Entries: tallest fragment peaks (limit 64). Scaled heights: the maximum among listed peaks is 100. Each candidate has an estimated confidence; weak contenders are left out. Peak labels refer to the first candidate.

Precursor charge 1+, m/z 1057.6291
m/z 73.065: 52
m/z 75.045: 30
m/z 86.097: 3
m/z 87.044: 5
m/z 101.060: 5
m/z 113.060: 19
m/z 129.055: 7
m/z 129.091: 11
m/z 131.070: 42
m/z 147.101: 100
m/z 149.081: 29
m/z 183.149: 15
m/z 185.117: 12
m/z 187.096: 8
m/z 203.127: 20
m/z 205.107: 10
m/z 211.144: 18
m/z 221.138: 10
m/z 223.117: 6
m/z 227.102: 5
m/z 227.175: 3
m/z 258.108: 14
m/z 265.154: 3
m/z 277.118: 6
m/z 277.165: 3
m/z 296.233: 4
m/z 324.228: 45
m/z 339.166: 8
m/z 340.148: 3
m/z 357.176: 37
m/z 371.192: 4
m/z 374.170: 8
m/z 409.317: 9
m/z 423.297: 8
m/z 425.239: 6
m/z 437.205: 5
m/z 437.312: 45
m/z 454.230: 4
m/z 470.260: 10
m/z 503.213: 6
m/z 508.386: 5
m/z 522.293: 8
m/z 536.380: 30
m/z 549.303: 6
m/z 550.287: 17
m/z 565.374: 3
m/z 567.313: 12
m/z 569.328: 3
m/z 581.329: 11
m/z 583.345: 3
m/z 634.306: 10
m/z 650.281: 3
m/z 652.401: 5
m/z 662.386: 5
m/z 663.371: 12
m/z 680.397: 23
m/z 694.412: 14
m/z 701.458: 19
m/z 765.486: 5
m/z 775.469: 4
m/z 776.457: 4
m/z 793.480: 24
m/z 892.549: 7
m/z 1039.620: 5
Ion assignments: immonium L/I at 86.097, b2 at 258.108, y2 at 265.154, PII internal at 324.228, b3 at 357.176, VPII internal at 423.297, b4-NH3 at 437.205, PIII internal at 437.312, b4 at 454.230, PIIIV internal at 536.380, b5-H2O at 549.303, b5-NH3 at 550.287, b5 at 567.313, a6 at 652.401, b6-H2O at 662.386, b6-NH3 at 663.371, b6 at 680.397, y6 at 701.458, a7 at 765.486, b7-H2O at 775.469, b7-NH3 at 776.457, b7 at 793.480, b8 at 892.549, p-H2O at 1039.620
Best hit: QEVPIIIVF [confident, 99%]
Elemental formula: C52H84N10O13
Calculated mass: 1056.6219 Da
Mass error: -0.1 ppm
Bond coverage: 7 of 8
Species: Homo sapiens

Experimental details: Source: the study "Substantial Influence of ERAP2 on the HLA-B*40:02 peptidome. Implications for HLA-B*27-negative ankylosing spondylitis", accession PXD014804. Derived from Homo sapiens. Recorded for this sample: strain: HMy2.C1R transfected with HLA-B*40:02; material: B lymphoblastoid cells; extract: HLA class I-bound peptides (W6/32 immunoaffinity, acid elution). No protease step here; the peptides were measured undigested. Acquisition: HCD on Q Exactive.